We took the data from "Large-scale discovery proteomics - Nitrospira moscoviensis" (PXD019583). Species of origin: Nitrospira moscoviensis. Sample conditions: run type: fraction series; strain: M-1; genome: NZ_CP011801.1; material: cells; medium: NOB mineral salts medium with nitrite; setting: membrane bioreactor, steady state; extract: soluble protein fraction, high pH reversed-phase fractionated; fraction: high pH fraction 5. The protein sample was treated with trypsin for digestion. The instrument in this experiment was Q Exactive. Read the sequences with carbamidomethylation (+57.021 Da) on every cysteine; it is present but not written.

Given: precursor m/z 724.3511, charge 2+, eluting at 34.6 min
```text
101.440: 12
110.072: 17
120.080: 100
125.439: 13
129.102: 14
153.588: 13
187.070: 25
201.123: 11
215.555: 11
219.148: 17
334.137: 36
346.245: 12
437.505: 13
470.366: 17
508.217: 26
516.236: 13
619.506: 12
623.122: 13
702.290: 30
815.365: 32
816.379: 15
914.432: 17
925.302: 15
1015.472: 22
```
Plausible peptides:
#1 GEFVTVIGHSGCGK: 90%
Molecular formula: C62H98N18O20S
Monoisotopic mass: 1446.6925 Da
Precursor error: -3.4 ppm
Cleavages seen: 4 of 13
Organism: Nitrospira moscoviensis
Order not shown by the fragments: G1-E2, V4-I7, G8-H9, S10-K14
Assignments: 120.08 (immonium F) | 334.14 (b3) | 702.29 (y7) | 508.22 (y5) | 187.07 (b2) | 110.07 (immonium H) | 129.10 (y1-H2O) | 516.24 (b5-H2O) | 201.12 (internal-VT)